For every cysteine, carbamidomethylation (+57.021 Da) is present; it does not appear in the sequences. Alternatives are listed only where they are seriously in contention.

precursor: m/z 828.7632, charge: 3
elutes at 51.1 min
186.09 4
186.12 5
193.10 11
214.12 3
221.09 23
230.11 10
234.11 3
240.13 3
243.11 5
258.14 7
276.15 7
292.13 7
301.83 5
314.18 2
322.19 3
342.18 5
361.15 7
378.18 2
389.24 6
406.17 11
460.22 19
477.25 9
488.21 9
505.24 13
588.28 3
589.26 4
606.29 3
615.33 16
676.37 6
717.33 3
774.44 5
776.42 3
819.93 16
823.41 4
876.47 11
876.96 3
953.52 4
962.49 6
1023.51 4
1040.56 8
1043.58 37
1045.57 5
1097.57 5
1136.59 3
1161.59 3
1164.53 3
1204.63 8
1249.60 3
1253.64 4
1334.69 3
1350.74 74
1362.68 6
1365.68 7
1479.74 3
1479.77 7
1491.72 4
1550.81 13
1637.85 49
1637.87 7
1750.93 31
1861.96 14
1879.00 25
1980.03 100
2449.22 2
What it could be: {"YGANVTQISAEPGSRPQLPEIEK": "99%"}
Mods: none | Theoretical neutral mass: 2483.2656 Da | Precursor mass error: +0.9 ppm | Explained intensity: 70% | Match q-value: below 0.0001 | Protein match: alanine--glyoxylate transaminase (SMACR_02504, A0A8S8ZFM6) | Observed mass: 2483.268 Da | Order taken from the database: Y1-G2, P12-R15, P16-L18, P19-E20, E22-K23
Identified fragments: 186.09 int AN; 186.12 int NV-CO; 193.10 a2+; 214.12 int NV; 221.09 b2+; 230.11 int TQ; 243.11 int GAN; 258.14 y2-H2O+; 276.15 y2+; 292.13 b3+; 342.18 int GANV; 378.18 a4+; 389.24 y3+; 406.17 b4+; 477.25 a5+; 488.21 b5-NH3+; 505.24 b5+; 588.28 b6-H2O+; 589.26 b6-NH3+; 606.29 b6+; 615.33 y5+; 717.33 b7-NH3+; 953.52 y8+; 1350.74 y12+; 1479.77 y13+; 1550.81 y14+; 1637.85 y15+; 1750.93 y16+; 1861.96 y17-NH3+; 1879.00 y17+; 1980.03 y18+

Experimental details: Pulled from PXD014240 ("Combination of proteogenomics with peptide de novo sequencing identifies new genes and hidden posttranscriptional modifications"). Species sampled: Sordaria macrospora. Experimental condition: strain: R19027 (wild type); genotype: wild type; genome: PRJNA391581; material: mycelium; time: 7 days; medium: BMM liquid medium; method: trypsin digestion, pH 8. Cleaved with trypsin.